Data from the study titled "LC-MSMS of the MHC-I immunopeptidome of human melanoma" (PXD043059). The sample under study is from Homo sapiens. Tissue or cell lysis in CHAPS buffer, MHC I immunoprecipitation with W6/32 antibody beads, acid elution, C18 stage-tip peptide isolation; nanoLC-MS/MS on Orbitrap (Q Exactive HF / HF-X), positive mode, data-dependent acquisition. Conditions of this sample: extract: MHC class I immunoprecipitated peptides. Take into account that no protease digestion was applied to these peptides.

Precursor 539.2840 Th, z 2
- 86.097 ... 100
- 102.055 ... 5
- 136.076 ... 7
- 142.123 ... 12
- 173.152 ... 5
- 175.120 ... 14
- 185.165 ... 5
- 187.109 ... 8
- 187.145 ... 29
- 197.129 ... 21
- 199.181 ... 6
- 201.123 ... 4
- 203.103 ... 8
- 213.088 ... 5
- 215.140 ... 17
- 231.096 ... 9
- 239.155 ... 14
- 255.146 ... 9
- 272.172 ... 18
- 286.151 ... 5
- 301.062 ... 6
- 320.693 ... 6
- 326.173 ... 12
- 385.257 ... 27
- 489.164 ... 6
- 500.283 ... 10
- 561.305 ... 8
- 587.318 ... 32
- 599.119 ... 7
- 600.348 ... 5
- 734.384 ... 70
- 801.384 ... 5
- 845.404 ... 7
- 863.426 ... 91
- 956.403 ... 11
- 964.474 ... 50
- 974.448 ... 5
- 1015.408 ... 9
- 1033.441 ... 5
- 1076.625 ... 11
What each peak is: 175.120: y1 | 272.172: y2 | 385.257: y3 | 500.283: y4 | 587.318: y5 | 734.384: y6 | 863.426: y7 | 964.474: y8 | 215.140: b2 | 255.146: y2-NH3 | 197.129: b2-H2O | 326.173: b3-H2O | 187.145: a2 | 203.103: TE-CO internal | 213.088: TE-H2O internal | 231.096: TE internal | 86.097: Imm-L/I | 102.055: Imm-E
Interpretation: ITEFSDIPR
Reliability: secure
Modified residues: none; Calculated monoisotopic mass: 1076.5502 Da; Precursor error: +3.0 ppm; Bonds covered: 8 of 8; Protein match: Lamina-associated polypeptide 2, isoforms beta/gamma (TMPO, P42167)